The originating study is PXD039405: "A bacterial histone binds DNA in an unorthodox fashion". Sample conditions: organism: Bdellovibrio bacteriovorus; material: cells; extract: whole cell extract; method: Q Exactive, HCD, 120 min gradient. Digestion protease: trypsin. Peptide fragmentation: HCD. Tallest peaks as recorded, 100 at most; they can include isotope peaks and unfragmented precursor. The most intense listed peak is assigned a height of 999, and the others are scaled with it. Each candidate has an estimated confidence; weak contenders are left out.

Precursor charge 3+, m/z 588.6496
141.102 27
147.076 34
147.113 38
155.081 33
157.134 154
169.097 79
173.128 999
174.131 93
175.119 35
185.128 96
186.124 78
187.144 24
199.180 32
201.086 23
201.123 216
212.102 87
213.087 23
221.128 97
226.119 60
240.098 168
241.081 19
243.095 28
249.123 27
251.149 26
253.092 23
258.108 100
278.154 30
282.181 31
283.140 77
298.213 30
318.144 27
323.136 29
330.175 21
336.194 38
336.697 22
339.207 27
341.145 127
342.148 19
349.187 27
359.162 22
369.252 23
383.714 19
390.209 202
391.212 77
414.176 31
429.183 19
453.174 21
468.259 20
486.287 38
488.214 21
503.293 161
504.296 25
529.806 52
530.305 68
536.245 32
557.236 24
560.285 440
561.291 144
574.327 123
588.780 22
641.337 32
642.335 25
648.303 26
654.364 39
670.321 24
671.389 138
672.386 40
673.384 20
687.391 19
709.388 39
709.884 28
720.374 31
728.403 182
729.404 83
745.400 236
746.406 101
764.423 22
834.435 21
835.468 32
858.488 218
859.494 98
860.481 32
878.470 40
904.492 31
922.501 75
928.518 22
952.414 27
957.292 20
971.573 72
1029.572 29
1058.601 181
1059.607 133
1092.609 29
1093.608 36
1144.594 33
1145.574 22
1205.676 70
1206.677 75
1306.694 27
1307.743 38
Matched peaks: y1 +K at 147.113, y2 +M at 278.154, y3 +A at 349.187, y5 +PN at 560.285, y6 +K(cam) at 745.400, y7 +I at 858.488, y8 +I at 971.573, y8²⁺ at 486.287, y9 +S at 1058.601, y9²⁺ at 529.806, y10 +F at 1205.676, y11 +T at 1306.694, b2 +SI at 201.123, y12-NH3²⁺ at 709.388, a2 at 173.128, int(PN) at 212.102, int(TF-CO) at 221.128, int(EQ-H2O) at 240.098, int(TF) at 249.123, int(EQ) at 258.108, int(PNA) at 283.140, int(K(cam)PNA) at 468.259, a2+i at 174.131, y9²⁺+i at 530.305, y5+i at 561.291, y12-NH3²⁺+i at 709.884, y6+i at 746.406, y7+i at 859.494, y9+i at 1059.607, y10+i at 1206.677
Putative IDs:
1) SIEQTFSIIK(cam)PNAMK	75%
2) other	25%
Precursor neutral mass: 1762.927 Da